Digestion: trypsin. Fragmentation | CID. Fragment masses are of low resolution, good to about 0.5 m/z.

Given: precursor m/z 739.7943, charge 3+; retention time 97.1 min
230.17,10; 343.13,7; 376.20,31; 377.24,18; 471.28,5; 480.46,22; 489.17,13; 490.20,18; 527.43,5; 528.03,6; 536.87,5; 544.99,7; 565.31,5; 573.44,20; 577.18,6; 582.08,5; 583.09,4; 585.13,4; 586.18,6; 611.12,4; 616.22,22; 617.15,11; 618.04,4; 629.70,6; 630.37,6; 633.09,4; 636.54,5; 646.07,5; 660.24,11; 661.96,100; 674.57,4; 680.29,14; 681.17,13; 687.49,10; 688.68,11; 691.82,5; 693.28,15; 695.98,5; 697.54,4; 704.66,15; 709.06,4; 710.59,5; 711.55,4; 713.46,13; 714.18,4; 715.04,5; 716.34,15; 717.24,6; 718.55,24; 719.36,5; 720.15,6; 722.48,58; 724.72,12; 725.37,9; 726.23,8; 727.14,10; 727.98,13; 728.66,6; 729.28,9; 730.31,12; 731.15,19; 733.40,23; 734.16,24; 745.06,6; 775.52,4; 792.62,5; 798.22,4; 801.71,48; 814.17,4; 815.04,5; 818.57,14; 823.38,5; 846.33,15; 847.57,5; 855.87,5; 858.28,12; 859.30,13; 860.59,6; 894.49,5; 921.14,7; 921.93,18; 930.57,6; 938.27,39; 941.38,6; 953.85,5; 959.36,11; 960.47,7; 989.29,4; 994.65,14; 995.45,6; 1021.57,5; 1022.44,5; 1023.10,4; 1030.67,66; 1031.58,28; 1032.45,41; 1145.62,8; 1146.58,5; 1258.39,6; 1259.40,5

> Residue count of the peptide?
The peptide has 14 residues.

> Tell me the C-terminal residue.
Lysine, i.e. K.

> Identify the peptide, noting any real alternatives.
[+229.1629]-ISADIETIGEILK[+229.1629]K[+229.1629] (firm)

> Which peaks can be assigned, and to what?
  376.20 y1 +K[+229.1629]
  733.40 y2 +K[+229.1629]
  846.33 y3 +L
  1145.62 y6 +GEI
  680.29 y8++ +TI
  745.06 y9++ +E
  801.71 y10++ +I
  859.30 y11++ +D
  894.49 y12++ +A
  938.27 y13++ +S
  343.13 b1 +[+229.1629]-I
  616.22 b4 +SAD
  729.28 b5 +I
  858.28 b6 +E
  959.36 b7 +T
  921.93 b13++
  716.34 y2-NH3
  480.46 b7++ or y4++
  617.15 b4 13C
  717.24 y2-NH3 13C
  960.47 b7 13C
  1146.58 y6 13C